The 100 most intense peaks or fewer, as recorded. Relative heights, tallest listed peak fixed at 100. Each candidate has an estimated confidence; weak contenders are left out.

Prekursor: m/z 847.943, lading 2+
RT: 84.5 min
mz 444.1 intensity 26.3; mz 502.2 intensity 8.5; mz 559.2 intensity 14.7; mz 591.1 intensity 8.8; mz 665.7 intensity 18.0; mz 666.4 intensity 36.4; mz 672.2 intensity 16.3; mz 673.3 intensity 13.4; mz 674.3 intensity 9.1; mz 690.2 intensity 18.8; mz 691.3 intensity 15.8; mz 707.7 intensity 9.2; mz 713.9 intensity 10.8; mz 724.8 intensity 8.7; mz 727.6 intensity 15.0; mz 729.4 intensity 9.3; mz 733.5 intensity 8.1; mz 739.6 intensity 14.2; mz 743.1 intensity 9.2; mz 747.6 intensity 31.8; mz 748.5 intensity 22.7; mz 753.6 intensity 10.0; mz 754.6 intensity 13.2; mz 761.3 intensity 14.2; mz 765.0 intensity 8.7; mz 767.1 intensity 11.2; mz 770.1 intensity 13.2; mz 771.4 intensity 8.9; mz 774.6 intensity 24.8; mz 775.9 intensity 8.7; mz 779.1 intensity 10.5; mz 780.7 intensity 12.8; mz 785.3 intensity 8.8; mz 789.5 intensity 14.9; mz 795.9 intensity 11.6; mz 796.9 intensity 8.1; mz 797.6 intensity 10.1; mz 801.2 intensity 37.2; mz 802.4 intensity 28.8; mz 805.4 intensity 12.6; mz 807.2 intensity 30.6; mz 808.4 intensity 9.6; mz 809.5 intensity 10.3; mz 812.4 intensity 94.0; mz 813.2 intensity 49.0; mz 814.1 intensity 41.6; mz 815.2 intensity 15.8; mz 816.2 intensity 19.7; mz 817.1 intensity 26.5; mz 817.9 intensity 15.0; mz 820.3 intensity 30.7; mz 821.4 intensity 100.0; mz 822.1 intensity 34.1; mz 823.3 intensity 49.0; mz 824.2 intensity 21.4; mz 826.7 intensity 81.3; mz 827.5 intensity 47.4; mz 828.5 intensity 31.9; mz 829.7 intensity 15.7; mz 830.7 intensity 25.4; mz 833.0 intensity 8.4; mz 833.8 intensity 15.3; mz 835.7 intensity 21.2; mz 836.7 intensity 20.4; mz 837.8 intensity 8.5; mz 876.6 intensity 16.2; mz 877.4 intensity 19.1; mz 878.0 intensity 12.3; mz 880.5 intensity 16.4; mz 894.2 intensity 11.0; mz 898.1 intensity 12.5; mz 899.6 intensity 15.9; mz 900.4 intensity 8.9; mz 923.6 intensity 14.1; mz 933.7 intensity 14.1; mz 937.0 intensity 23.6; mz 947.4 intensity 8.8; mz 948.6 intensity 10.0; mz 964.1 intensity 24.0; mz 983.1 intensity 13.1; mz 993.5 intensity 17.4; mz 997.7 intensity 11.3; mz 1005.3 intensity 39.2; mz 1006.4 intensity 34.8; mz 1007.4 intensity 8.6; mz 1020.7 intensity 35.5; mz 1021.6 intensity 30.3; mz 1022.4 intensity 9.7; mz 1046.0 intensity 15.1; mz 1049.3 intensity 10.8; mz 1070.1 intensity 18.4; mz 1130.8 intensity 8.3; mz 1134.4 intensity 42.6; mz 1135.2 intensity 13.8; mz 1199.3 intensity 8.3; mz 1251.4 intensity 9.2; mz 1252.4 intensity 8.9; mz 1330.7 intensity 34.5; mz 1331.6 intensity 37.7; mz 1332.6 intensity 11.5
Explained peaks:
| m/z | ion |
|---|---|
| 591.1 | y5 |
| 801.2 | y7 +PL |
| 948.6 | y8 +F |
| 1005.3 | y9 +G |
| 1330.7 | y12 +PDI |
| 747.6 | y13^2 +Y |
| 690.2 | b6 |
| 894.2 | b8 +GF |
| 1251.4 | b11 +PLF |
| 559.2 | b5-H2O |
| 672.2 | b6-H2O |
| 444.1 | y4 or b4-H2O |
| 1252.4 | b11 M+1 |
Peptide: (cam)-SGYPDIGFPLFPLSK (unlikely)
Measured neutral mass: 1693.871 Da

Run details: The protease used was trypsin. MS2 fragmentation method: CID. Expect fragment mass errors of up to 0.5 m/z.